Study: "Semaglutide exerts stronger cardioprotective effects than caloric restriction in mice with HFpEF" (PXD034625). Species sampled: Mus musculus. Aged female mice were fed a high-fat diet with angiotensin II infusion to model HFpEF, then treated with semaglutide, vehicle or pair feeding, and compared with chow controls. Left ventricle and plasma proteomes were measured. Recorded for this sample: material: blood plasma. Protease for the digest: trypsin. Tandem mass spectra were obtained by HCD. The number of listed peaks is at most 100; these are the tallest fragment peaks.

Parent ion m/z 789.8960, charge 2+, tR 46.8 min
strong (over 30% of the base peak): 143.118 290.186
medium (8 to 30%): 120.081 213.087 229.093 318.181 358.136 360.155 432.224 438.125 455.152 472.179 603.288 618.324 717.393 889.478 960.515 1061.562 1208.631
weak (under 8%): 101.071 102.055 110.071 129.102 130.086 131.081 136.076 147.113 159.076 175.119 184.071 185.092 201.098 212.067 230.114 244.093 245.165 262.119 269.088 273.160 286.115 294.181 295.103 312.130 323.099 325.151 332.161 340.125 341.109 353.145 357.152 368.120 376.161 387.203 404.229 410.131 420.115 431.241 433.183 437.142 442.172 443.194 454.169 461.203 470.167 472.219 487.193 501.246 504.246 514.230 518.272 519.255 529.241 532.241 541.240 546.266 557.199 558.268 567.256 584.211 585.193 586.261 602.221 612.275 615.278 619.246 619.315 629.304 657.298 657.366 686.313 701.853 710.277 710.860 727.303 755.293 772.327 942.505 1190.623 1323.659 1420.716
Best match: SAPDFTATAVVD(-h2o)GAFK
Reliability: 0.50
Ion assignments: immonium F = 120.08, y1-18 = 129.10, y1-17 = 130.09, a2 = 131.08, y1 = 147.11, b2 = 159.08, y2 = 294.18, int(VD(-h2o)GA) = 325.15, b4-18 = 353.15, int(PDF) = 360.16, y4-18 = 404.23, int(PDFT) = 461.20, y5-18 = 501.25, y5 = 519.26, int(PDFTA) = 532.24, y6 = 618.32, y14-18^2 = 701.85, y14^2 = 710.86, y7 = 717.39, y9 = 889.48, y10-18 = 942.51, y10 = 960.52, y11 = 1061.56, y12-18 = 1190.62, y12 = 1208.63, y13 = 1323.66, y14 = 1420.72